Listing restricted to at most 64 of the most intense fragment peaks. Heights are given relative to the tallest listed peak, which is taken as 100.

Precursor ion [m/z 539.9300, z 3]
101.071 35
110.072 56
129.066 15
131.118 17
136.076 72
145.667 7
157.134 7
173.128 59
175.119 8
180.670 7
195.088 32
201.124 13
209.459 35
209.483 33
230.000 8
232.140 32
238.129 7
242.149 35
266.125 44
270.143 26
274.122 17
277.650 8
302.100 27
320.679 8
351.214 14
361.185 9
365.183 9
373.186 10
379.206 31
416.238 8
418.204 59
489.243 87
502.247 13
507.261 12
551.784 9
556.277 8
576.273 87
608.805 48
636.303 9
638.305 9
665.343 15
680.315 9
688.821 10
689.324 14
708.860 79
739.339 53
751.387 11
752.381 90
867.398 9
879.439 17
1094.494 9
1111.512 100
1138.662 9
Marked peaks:
175.119,y1
232.140,y2
361.185,y3
418.204,y4
489.243,y5
576.273,y6
739.339,y7
867.398,y8
1111.512,y10
688.821,y13++
129.066,b2
242.149,b3
507.261,b6
751.387,b8
879.439,b9
1094.494,y10-NH3
680.315,y13-NH3++
556.277,b11-H2O++
101.071,a2
195.088,internal-GH
266.125,internal-AGH
373.186,internal-PFQ
379.206,internal-LAGH
110.072,imm H
136.076,imm Y
689.324,y13++ iso1
Putative IDs:
  GALAGHPFQYSAGEGR, probability 0.99
PTMs: none
Error: -0.9 ppm
Bond coverage: 11 of 15
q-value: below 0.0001
Organism: Liquorilactobacillus hordei
Observed mass: 1616.768 Da
Order not fixed by the main ion series: G1-A2, A4-H6, P7-F8

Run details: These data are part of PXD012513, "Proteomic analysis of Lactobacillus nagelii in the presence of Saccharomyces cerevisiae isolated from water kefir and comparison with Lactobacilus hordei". The sample: organism: Liquorilactobacillus hordei; strain: TMW 1.1822; material: whole culture cells; treatment: none (single culture); time: 10 hour; medium: water kefir medium. The proteins had been digested by trypsin. For these measurements the instrument was Q Exactive HF and fragmentation was done by HCD.